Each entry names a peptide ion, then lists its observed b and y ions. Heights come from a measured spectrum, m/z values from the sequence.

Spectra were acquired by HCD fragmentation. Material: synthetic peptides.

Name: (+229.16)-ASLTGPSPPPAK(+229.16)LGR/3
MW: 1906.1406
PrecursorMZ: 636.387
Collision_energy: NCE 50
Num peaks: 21
173.116 1 y3^2
175.119 20 y1
232.140 6 y2
301.207 43 b1
345.224 5 y3
388.239 100 b2
435.790 6 y6^2
484.316 14 y7^2
501.323 56 b3
532.843 3 y8^2
602.371 49 b4
659.393 76 b5
702.482 3 y4
773.519 4 y5
843.477 9 b7
870.572 23 y6
967.625 25 y7
1064.678 10 y8
1151.710 4 y9
1248.763 2 y10
1305.784 2 y11

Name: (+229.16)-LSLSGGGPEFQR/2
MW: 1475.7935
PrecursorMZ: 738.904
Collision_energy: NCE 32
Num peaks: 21
175.119 68 y1
303.178 10 y2
343.254 90 b1
430.286 65 b2
450.246 55 y3
543.370 42 b3
630.402 34 b4
676.341 9 y5
687.424 17 b5
733.363 8 y6
744.445 26 b6
790.384 12 y7
801.467 72 b7
847.406 34 y8
898.520 2 b8
934.438 56 y9
1027.562 70 b9
1047.522 30 y10
1134.554 100 y11
1174.631 19 b10
1302.689 23 b11

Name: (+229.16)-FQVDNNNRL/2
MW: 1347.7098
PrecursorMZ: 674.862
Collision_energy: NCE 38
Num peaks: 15
288.203 7 y2
377.239 47 b1
402.246 7 y3
505.297 60 b2
516.289 4 y4
604.366 33 b3
609.315 18 b8^2
630.332 100 y5
719.393 82 b4
745.359 11 y6
833.435 22 b5
844.427 11 y7
947.478 13 b6
972.486 22 y8
1061.521 11 b7

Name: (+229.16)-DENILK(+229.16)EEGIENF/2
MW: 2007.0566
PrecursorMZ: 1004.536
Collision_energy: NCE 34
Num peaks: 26
166.086 6 y1
280.129 9 y2
345.197 61 b1
409.172 3 y3
474.240 37 b2
586.358 45 b6^2
588.283 56 b3
650.879 49 b7^2
701.367 56 b4
708.320 1 y6
715.401 75 b8^2
743.911 100 b9^2
800.453 54 b10^2
814.451 36 b5
864.975 68 b11^2
921.996 41 b12^2
1171.709 6 b6
1194.620 12 y8
1300.751 3 b7
1307.704 9 y9
1420.788 2 y10
1429.794 3 b8
1486.815 4 b9
1534.831 3 y11
1599.899 1 b10
1663.874 2 y12

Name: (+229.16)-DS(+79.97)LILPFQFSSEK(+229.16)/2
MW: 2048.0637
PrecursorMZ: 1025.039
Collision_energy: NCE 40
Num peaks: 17
345.197 100 b1
376.276 83 y1
505.318 29 y2
512.195 26 b2
592.350 39 y3
599.819 2 y8^2
625.280 6 b3
679.382 57 y4
738.364 41 b4
826.451 42 y5
851.448 16 b5
954.509 19 y6
1101.578 12 y7
1198.631 100 y8
1311.715 25 y9
1424.799 7 y10
1537.883 3 y11

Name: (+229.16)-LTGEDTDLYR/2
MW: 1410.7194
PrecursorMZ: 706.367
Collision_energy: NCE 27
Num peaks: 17
175.119 38 y1
338.182 5 y2
343.254 35 b1
444.302 13 b2
451.266 100 y3
501.323 3 b3
566.293 2 y4
630.366 11 b4
667.341 63 y5
745.393 60 b5
782.368 7 y6
846.441 3 b6
961.468 70 b7
968.432 9 y8
1069.480 22 y9
1074.552 18 b8
1237.615 10 b9

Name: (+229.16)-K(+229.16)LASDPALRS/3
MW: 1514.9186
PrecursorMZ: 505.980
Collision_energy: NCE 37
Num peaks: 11
262.151 1 y2
294.218 7 b1^2
350.760 6 b2^2
386.278 7 b3^2
429.794 4 b4^2
487.308 100 b5^2
535.834 5 b6^2
543.325 68 y5
571.353 15 b7^2
627.895 3 b8^2
929.505 1 y9

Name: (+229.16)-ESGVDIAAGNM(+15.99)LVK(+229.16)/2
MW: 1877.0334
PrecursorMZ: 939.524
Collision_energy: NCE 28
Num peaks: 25
359.213 35 b1
376.276 88 y1
446.245 14 b2
475.344 22 y2
503.266 11 b3
588.428 13 y3
602.335 25 b4
717.362 100 b5
735.464 4 y4
760.421 1 y13^2
830.446 31 b6
849.507 4 y5
901.483 30 b7
906.528 17 y6
972.520 20 b8
977.565 13 y7
1029.541 5 b9
1048.602 13 y8
1143.584 6 b10
1161.686 17 y9
1276.713 4 y10
1290.620 2 b11
1432.803 1 y12
1502.772 4 b13
1519.835 2 y13

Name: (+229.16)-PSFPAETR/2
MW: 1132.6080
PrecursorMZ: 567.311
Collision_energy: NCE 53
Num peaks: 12
175.119 100 y1
276.167 82 y2
327.223 2 b1
405.209 4 y3
414.255 60 b2
476.246 3 y4
561.323 42 b3
573.299 10 y5
658.376 3 b4
720.367 1 y6
729.413 3 b5
807.400 1 y7

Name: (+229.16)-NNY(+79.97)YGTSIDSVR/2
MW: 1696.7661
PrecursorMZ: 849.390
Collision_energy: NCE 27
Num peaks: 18
175.119 34 y1
274.187 5 y2
344.213 16 b1
361.219 100 y3
458.256 6 b2
476.246 14 y4
676.362 10 y6
701.286 9 b3
777.410 4 y7
864.349 11 b4
921.371 4 b5
997.495 6 y9
1022.418 4 b6
1222.534 5 b8
1240.525 4 y10
1337.561 41 b9
1354.568 5 y11
1523.662 7 b11

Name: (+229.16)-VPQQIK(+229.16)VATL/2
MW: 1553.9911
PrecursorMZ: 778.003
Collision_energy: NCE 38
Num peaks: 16
233.150 2 y2
329.239 100 b1
426.291 2 b2
554.350 3 b3
576.879 14 b6^2
613.887 3 y9^2
626.413 9 b7^2
661.932 9 b8^2
682.409 5 b4
712.456 4 b9^2
760.513 12 y5
795.493 3 b5
873.597 5 y6
1001.656 5 y7
1129.714 2 y8
1226.767 29 y9

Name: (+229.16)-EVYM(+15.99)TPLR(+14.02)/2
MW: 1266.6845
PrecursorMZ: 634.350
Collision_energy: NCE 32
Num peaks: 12
189.135 100 y1
359.213 60 b1
399.271 44 y3
458.281 45 b2
500.319 9 y4
621.345 36 b3
647.354 5 y5
768.380 17 b4
810.418 16 y6
869.428 34 b5
909.486 17 y7
1079.564 23 b7